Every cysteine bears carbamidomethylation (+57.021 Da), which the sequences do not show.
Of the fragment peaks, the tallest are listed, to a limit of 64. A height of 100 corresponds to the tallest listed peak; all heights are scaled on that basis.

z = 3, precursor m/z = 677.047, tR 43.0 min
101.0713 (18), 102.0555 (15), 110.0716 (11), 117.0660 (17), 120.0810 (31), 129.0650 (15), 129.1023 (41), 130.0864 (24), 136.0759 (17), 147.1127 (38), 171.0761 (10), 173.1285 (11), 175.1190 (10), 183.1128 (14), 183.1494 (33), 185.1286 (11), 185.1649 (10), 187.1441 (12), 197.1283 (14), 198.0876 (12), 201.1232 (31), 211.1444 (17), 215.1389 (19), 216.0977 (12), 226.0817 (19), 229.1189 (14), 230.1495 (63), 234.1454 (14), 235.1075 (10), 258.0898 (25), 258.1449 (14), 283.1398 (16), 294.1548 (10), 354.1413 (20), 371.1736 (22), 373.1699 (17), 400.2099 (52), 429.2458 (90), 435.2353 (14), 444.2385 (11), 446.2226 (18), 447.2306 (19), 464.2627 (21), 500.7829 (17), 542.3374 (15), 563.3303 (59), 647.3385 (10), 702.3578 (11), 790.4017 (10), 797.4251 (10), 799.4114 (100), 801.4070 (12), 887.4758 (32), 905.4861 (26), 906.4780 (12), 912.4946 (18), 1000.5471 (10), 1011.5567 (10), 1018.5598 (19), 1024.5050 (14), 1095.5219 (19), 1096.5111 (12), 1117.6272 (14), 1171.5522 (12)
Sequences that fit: {"GVLHGVPGSTLVIPCLPGQK": "very high, 99%"}
Modified residues: only the fixed ones
Chemical formula: C91H153N25O25S
Calculated mass: 2028.1190 Da
Explained intensity: 61%
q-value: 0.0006
Observed mass: 2028.119 Da
Termini: one end was not made by the enzyme
Order not fixed by the main ion series: G1-G5, P7-T10, P17-Q19
Peak labels: 799.4114 -> y7; 429.2458 -> y4; 563.3303 -> b6; 400.2099 -> y7++; 129.1023 -> a2; 147.1127 -> y1; 183.1494 -> int. IP-CO; 887.4758 -> b10-H2O; 905.4861 -> b10; 258.0898 -> int. PC; 130.0864 -> y1-NH3; 371.1736 -> int. IPC; 464.2627 -> b5; 1018.5598 -> b11; 215.1389 -> int. TL; 101.0713 -> imm. Q; 912.4946 -> y8; 500.7829 -> b11-H2O++; 211.1444 -> int. IP; 283.1398 -> int. PGQ; 542.3374 -> y5; 258.1449 -> y2-NH3; 1117.6272 -> b12; 197.1283 -> int. VP; 187.1441 -> int. TL-CO; 110.0716 -> imm. H; 702.3578 -> y6; 444.2385 -> b10-H2O++; 294.1548 -> int. HGV; 1000.5471 -> b11-H2O; 1011.5567 -> y9

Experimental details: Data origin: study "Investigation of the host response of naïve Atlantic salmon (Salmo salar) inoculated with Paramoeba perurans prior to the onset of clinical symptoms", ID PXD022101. The sample was obtained from Salmo salar. The sample: material: blood serum. For digestion, trypsin was used. Peptides were fragmented with HCD and the spectra were recorded on Q Exactive.